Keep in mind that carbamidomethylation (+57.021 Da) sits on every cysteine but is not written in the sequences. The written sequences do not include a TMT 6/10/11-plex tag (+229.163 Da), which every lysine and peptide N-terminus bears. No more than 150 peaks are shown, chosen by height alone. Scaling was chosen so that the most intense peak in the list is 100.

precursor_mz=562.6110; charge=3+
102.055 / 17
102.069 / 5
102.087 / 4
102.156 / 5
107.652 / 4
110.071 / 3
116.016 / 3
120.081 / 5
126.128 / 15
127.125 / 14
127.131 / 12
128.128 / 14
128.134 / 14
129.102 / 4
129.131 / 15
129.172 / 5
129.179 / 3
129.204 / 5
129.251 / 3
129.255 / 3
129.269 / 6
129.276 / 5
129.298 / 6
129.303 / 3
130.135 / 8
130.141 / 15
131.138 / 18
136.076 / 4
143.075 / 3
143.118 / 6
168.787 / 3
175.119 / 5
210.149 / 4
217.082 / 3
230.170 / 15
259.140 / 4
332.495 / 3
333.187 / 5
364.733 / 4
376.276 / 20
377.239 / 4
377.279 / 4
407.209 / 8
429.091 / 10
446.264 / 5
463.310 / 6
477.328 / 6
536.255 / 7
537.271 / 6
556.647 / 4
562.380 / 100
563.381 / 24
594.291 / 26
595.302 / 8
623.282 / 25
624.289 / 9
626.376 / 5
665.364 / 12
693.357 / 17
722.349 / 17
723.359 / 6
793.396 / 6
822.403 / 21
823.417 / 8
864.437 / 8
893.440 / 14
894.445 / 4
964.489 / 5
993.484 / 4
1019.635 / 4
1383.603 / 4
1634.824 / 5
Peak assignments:
175.119 y1
407.209 y3
536.255 y4
623.282 y5
722.349 y6
793.396 y7
864.437 y8
993.484 y9
377.239 b1
537.271 b2
594.291 b3
693.357 b4
822.403 b5
893.440 b6
964.489 b7
259.140 y2-17
665.364 a4
217.082 internal SE
102.055 imm. E
120.081 imm. F
230.170 intact tag
126.128 reporter ion
127.125 reporter ion
127.131 reporter ion
128.128 reporter ion
128.134 reporter ion
129.131 reporter ion
130.135 reporter ion
130.141 reporter ion
131.138 reporter ion
624.289 y5 isotope
894.445 b6 isotope
Plausible peptides:
1. FCGVEAAVSEMTR: 0.99
Elemental formula: C68[13C]4H117N18[15N]O23S2
Mass error: -0.2 ppm
Intensity explained: 53%
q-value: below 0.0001
Source protein: Phosphoserine phosphatase (Psph, Q5M819)
Residues: 37-49
Neutral mass: 1684.811 Da

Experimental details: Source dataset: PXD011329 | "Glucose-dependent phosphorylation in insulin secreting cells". The analysed material came from Rattus norvegicus. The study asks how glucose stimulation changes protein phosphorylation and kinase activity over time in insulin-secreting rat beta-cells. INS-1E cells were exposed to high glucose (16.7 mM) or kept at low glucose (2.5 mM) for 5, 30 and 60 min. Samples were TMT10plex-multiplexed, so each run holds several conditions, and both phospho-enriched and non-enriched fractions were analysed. Experimental condition: strain: INS-1E; material: cell lysate; medium: Krebs-Ringer bicarbonate HEPES buffer; multiplexed conditions: high glucose 16.7 mM and low glucose 2.5 mM at 5, 30 and 60 min. Digestion protease: trypsin. What were the spectra measured on? LTQ Orbitrap Elite.